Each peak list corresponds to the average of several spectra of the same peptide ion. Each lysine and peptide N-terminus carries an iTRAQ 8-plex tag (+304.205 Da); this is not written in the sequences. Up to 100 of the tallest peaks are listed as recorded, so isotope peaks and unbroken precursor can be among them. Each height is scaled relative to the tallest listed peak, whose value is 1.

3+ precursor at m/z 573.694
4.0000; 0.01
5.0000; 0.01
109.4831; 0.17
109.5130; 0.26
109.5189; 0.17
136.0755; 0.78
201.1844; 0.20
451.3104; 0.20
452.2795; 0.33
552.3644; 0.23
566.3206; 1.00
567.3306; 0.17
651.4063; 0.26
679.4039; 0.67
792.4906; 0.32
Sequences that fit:
1. FNLIYVITK (confidence 99%)
Formula: C69[13C]14H135N17[15N]2O19; Calculated monoisotopic mass: 1718.0592 Da; Explained intensity: 83%; Backbone bonds with an ion: 6 of 8; Order taken from the database: Y5-I7
Peak identities: 136.08 (immonium Y) | 451.31 (y1) | 452.28 (b1) | 552.36 (y2) | 566.32 (b2) | 567.33 (b2 13C) | 651.41 (a3) | 679.40 (b3) | 792.49 (b4)

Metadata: Sample from Arabidopsis thaliana. Fragment ions were generated by HCD.